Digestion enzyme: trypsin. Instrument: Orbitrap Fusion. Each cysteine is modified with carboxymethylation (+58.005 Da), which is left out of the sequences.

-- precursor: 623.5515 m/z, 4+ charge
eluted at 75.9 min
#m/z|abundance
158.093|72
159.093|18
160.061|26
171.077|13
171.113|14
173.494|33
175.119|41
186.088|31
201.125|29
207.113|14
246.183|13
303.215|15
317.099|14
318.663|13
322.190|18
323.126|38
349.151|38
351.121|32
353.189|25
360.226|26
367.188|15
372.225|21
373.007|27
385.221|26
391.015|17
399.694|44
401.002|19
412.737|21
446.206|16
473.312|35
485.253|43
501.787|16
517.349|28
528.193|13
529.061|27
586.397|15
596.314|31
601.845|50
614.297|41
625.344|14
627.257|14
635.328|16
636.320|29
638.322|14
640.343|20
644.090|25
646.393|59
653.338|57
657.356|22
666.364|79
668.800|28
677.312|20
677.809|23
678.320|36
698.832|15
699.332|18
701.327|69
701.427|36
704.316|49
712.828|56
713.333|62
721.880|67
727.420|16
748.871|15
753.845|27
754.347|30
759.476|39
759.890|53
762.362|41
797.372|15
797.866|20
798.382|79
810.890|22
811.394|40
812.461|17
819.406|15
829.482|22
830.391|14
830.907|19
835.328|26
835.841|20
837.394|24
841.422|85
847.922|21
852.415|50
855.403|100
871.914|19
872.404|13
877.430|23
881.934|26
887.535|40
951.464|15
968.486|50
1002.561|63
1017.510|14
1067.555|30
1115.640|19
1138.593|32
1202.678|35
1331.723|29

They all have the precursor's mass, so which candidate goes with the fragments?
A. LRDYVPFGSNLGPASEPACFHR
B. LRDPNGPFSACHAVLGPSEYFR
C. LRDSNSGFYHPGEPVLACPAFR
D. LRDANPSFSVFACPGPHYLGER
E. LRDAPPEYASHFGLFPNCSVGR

B fits best.

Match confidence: near certain, 99%
Peak annotations: 855.403 [y7], 798.382 [y6], 158.093 [y1-NH3], 701.327 [y5], 713.333 [b13²⁺ 13C], 653.338 [b6], 712.828 [b13²⁺], 968.486 [y8], 704.316 [b13-NH3²⁺], 399.694 [y6²⁺], 485.253 [y3], 762.362 [b14²⁺], 614.297 [y4], 175.119 [y1], 1138.593 [y10], 596.314 [b5], 1067.555 [y9], 754.347 [y13²⁺], 636.320 [b6-NH3], 668.800 [b12-NH3²⁺], 753.845 [b14-NH3²⁺], 385.221 [b3], 837.394 [y7-H2O], 677.809 [b12²⁺ 13C], 677.312 [b12²⁺], 797.866 [y14²⁺], 322.190 [y2], 635.328 [b6-H2O], 367.188 [b7-NH3²⁺], 951.464 [y8-NH3], 625.344 [a6], 638.322 [y11²⁺], 318.663 [b6-NH3²⁺]